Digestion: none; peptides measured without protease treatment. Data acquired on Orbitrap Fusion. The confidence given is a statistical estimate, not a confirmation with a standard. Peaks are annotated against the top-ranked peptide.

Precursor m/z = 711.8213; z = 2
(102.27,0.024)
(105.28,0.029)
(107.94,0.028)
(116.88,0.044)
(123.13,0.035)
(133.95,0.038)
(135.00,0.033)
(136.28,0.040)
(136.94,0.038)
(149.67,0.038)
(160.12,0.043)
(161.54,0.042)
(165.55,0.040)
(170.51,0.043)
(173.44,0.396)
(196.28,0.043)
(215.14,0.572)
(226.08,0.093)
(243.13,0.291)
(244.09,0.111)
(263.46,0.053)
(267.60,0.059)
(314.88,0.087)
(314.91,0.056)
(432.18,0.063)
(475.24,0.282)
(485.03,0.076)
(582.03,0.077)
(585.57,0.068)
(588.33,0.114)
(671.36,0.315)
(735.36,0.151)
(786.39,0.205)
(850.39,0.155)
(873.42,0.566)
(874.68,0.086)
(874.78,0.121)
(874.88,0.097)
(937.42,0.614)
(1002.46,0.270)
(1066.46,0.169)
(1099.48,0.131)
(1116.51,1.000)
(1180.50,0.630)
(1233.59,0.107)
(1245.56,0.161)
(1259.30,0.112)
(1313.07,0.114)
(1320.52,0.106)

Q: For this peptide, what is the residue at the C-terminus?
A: W = tryptophan.

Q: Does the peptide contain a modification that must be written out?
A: Yes, this peptide has oxidation on M7.

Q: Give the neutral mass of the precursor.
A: The neutral mass is 1421.628 Da, from (m/z − 1.00728) × 2.

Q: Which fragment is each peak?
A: 475.24 = y3 +RNW, 588.33 = y4 +I, 735.36 = y5 +M[+15.9949], 850.39 = y6 +D, 937.42 = y7 +S, 1066.46 = y8 +E, 1180.50 = y9 +N, 243.13 = b2 +IE, 671.36 = y5-64, 786.39 = y6-64, 873.42 = y7-64, 1002.46 = y8-64, 1116.51 = y9-64, 215.14 = a2

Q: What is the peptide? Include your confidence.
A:
#1 IENESDM[+15.9949]IRNW	99%

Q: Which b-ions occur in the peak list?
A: b2.

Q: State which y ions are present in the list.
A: y3, y4, y5, y6, y7, y8 and y9.